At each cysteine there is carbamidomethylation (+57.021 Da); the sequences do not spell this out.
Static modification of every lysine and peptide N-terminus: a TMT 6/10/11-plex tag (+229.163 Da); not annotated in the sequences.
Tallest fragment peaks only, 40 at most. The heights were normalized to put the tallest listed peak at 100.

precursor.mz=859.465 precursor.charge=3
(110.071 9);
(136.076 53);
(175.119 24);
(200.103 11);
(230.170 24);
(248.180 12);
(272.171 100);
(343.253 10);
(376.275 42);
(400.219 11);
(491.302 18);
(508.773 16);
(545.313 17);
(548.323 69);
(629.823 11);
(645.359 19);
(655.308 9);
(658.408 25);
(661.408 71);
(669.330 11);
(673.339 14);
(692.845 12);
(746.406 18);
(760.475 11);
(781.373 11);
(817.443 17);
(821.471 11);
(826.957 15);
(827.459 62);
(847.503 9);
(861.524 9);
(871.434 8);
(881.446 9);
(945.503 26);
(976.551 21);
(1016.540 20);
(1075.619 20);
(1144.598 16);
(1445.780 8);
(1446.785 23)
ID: MGQVTAQAQNSGVVDTVIGDK [0.99]
PTMs: only the fixed ones
Elemental formula: C103[13C]8H188N28[15N]2O37S
Theoretical neutral mass: 2575.3681 Da
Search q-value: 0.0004
Neutral mass: 2575.373 Da
Termini: one end was not made by the enzyme
Residues whose order the peaks leave open: M1-V4, N10-V13
Fragment annotation:
661.408 → y4+
548.323 → y3+
376.275 → y1+
945.503 → b7+
230.170 → tag ion
976.551 → y7+
1016.540 → b8+
1075.619 → y8+
645.359 → b4+
491.302 → y2+
746.406 → b5+
817.443 → b6+
1144.598 → b9+
400.219 → b2-H2O+
200.103 → internal-AQ
760.475 → y5+
861.524 → y6+

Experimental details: Sample source (organism): Oceanidesulfovibrio marinus. The digesting enzyme was trypsin. Run on Q Exactive Plus, fragmented with HCD.